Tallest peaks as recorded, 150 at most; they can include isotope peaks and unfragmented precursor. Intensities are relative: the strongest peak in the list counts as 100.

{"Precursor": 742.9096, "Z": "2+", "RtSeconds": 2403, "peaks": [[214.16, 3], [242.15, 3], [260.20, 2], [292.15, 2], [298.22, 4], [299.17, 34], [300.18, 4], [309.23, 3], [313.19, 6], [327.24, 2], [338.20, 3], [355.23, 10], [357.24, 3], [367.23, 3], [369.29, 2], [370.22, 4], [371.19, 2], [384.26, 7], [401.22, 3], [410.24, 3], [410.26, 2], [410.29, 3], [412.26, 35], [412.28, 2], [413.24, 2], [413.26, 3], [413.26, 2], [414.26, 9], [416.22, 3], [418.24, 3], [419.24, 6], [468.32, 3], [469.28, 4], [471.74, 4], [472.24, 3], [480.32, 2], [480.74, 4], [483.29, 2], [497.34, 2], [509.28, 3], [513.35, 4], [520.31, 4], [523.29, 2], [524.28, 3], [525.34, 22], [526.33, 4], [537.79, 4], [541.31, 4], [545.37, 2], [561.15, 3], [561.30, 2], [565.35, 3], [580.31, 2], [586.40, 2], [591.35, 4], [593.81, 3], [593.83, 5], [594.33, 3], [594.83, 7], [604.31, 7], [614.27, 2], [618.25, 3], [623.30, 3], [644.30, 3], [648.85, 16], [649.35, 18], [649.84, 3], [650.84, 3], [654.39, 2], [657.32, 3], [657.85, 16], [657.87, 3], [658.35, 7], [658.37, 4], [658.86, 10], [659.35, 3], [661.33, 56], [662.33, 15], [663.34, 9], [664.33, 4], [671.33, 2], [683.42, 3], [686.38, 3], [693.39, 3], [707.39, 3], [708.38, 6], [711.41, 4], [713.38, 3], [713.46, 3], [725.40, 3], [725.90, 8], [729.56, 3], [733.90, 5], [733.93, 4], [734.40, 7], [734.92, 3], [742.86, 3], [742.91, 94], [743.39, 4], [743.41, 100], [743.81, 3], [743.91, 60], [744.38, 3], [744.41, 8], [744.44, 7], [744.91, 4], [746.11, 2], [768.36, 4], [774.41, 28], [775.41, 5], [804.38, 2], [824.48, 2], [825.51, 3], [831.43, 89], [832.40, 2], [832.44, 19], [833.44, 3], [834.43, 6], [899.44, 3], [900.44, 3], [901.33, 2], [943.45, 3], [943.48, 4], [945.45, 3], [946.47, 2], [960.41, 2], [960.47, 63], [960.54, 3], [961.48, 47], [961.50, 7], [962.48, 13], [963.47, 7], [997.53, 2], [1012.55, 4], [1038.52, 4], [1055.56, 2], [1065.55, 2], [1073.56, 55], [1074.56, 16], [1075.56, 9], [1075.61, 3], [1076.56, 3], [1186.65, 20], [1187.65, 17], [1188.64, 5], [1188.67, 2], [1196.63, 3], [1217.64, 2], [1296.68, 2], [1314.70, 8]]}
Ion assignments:
prec++ isotope	743.41
prec++	742.91
y8+	831.43
y9+	960.47
prec++ 2nd isotope	743.91
y6+	661.33
y10+	1073.56
y9+ isotope	961.48
b4+	412.26
b3+	299.17
y7+	774.41
b5+	525.34
y11+	1186.65
y8+ isotope	832.44
y12-NH3++	649.35
y11+ isotope	1187.65
y10+ isotope	1074.56
y12++	657.85
y12-H2O++	648.85
y6+ isotope	662.33
y9+ 2nd isotope	962.48
internal QLI	355.23
y10+ 2nd isotope	1075.56
y6+ 2nd isotope	663.34
y12+	1314.70
y5+	604.31
y12++ isotope	658.35
prec-NH3++	734.40
a4+	384.26
prec-H2O++	733.90
y11++	593.83
b3+ isotope	300.18
y9++	480.74
y9-H2O++	471.74
b7+	711.41
y10+ 3rd isotope	1076.56
y8+ 2nd isotope	833.44
internal QL	242.15
y9-NH3+	943.45
y8++	416.22
internal QL-CO	214.16
y12-NH3++ isotope	649.84
y13++	707.39
y3+	418.24
b7-H2O+	693.39
y6-NH3+	644.30
y11++ isotope	594.33
y3-NH3+	401.22
a5+	497.34
b6+	654.39
y12-H2O+	1296.68
y10-H2O+	1055.56
b8+	824.48
internal LIEG	413.24
Sequences that fit: {"AVQLIEGLGGEKDR": "99%"}
PTMs: none; Bond coverage: 10 of 13; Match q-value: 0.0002; Neutral mass: 1483.805 Da

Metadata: Organism(s): Adineta vaga. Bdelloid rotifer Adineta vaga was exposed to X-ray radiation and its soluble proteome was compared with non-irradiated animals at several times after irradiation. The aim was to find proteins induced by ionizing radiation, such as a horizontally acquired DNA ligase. Experimental condition: material: whole animal soluble protein extract. The digesting enzyme was trypsin. Spectra from timsTOF Pro.